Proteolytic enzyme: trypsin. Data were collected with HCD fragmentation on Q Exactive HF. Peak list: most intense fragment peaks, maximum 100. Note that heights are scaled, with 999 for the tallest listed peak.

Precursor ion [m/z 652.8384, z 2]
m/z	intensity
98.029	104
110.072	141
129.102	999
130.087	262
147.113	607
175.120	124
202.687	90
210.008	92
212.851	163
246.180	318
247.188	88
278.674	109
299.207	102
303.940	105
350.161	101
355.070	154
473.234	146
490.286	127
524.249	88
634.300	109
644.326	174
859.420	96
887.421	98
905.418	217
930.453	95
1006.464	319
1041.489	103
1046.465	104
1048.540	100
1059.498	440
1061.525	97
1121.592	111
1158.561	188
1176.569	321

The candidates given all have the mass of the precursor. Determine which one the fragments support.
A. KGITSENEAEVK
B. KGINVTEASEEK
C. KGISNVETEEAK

Answer: A
Matched ions (b and y): 10 for A, 5 for B and 5 for C.

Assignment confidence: confident, 99%
Annotated peaks:
129.102	y_1-H2O
130.087	y_1-NH3
147.113	y_1
246.180	y_2
299.207	b_3
644.326	p-NH3^2
859.420	b_8
905.418	y_8
930.453	b_9
1006.464	y_9
1041.489	b_10-H2O
1059.498	b_10
1158.561	b_11
1176.569	y_11